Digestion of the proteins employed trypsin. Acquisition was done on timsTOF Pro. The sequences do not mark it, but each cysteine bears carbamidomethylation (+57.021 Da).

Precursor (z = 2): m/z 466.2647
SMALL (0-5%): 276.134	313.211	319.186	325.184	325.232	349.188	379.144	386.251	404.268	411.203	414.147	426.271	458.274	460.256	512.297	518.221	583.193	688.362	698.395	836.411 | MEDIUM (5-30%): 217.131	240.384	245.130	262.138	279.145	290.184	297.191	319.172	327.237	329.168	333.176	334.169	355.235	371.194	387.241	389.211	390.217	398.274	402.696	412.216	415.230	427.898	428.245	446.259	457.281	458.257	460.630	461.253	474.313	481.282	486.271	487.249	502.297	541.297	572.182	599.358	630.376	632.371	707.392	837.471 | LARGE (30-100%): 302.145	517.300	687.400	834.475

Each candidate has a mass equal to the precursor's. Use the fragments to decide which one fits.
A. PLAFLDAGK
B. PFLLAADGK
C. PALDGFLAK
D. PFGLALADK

D; PFGLALADK. The b and y ions that match come to 1 for A, 3 for B, 1 for C and 12 for D.

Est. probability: 0.99
Marked peaks:
- 262.138: y2
- 333.176: y3
- 446.259: y4
- 517.300: y5
- 630.376: y6
- 687.400: y7
- 834.475: y8
- 245.130: b2
- 302.145: b3
- 415.230: b4
- 486.271: b5
- 599.358: b6
- 428.245: y4-H2O
- 217.131: a2
- 387.241: a4
- 458.274: a5
- 355.235: GLAL internal
- 371.194: ALAD internal